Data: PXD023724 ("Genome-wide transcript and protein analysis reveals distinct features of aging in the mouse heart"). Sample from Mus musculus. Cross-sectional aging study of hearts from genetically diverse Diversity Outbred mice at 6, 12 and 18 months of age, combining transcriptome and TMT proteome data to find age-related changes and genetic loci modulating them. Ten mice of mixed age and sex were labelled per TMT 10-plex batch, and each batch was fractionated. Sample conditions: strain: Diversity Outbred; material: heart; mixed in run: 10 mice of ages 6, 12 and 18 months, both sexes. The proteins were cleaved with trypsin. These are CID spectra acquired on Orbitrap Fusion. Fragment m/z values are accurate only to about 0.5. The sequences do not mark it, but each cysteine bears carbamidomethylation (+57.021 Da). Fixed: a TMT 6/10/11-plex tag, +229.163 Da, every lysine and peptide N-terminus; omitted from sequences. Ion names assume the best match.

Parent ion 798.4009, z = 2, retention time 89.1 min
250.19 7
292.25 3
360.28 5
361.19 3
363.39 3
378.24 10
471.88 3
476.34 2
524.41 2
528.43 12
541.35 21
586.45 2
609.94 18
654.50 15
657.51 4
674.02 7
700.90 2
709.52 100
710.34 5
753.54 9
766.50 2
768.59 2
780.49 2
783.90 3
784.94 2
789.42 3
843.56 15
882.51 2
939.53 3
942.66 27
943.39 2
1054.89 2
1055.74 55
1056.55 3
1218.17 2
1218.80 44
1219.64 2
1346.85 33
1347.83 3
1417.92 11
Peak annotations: 250.19 is y2; 360.28 is y3-18; 378.24 is y3; 524.41 is y4-17; 541.35 is y4; 586.45 is b3; 654.50 is y5; 657.51 is b4; 753.54 is y6; 843.56 is b6; 882.51 is y7; 939.53 is y8; 942.66 is b7; 1055.74 is b8; 1056.55 is b8 13C; 1218.80 is b9; 1219.64 is b9 13C; 1346.85 is b10; 1347.83 is b10 13C; 1417.92 is b11
Proposed sequence: LDQAGEVLYQAC
Estimated confidence: secure, 99%
Also possible: none in contention
Modifications: only the fixed ones; Chemical formula: C66[13C]4H111N16[15N]O23S; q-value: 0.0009; Protein match: Titin (Ttn, A2ASS6); Location: 13249-13260; Organism: Mus musculus; Order not shown by the fragments: L1-Q3